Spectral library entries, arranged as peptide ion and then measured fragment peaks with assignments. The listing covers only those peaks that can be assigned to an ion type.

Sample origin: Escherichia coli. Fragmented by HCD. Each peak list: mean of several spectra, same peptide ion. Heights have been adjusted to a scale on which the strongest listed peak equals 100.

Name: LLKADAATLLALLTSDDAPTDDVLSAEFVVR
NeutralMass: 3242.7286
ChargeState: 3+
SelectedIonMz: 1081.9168
质荷比	相对强度	归属
274.189	8	y2+
373.259	6	y3+
419.144	5	int. TSDD
429.165	12	int. PTDD
505.820	10	b10++
520.329	12	y4+
528.228	5	int. PTDDV
541.340	17	b5+
597.880	5	b12++
649.373	11	y5+
683.415	6	b7+
720.409	14	y6+
724.380	23	y13++
807.442	37	y7+
897.550	14	b9+
920.527	34	y8+
1010.638	12	b10+
1019.599	13	y9+
1134.625	13	y10+
1194.759	18	b12+
1249.653	12	y11+
1307.851	8	b13+
1350.701	10	y12+
1429.745	6	y13-H2O+
1447.755	100	y13+
1518.794	15	y14+
1633.819	12	y15+
1748.856	10	y16+
1797.024	8	b18+
1835.893	13	y17+
1936.939	14	y18+
Confidence: 0.99

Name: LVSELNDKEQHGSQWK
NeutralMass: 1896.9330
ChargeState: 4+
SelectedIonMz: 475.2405
质荷比	相对强度	归属
185.165	100	a2+
213.160	20	b2+
273.121	3	int. GSQ
333.192	13	y2+
371.685	4	y6++
548.283	4	y4+
562.601	3	y14+++
564.281	11	y9++
605.304	19	y5+
613.282	4	y10-NH3++
621.796	9	y10++
670.307	10	y11-NH3++
678.819	16	y11++
726.850	4	y12-NH3++
735.361	14	y12++
742.363	12	y6+
843.393	6	y14++
853.394	5	y7-NH3+
870.423	4	y7+
Confidence: 0.99

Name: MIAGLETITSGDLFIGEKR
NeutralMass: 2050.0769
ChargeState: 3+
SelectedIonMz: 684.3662
质荷比	相对强度	归属
157.135	4	int. IA-CO
175.120	16	y1+
185.130	5	int. IA
201.125	7	int. DL-CO
217.138	100	a2+
229.119	4	int. DL
243.134	5	int. LE
245.134	25	b2+
303.216	10	y2+
316.171	4	b3+
371.194	5	int. AGLE
373.193	5	b4+
401.207	3	int. GLET
486.279	3	b5+
489.281	16	y4+
561.305	3	y10++
602.367	10	y5+
611.828	9	y11++
668.370	6	y12++
718.895	8	y13++
749.437	12	y6+
783.418	9	y14++
862.522	12	y7+
868.469	8	y16++
894.984	3	y17-H2O++
903.989	15	y17++
977.546	5	y8+
1034.569	17	y9+
1121.602	25	y10+
1222.649	49	y11+
1335.735	11	y12+
1436.780	8	y13+
Confidence: 0.99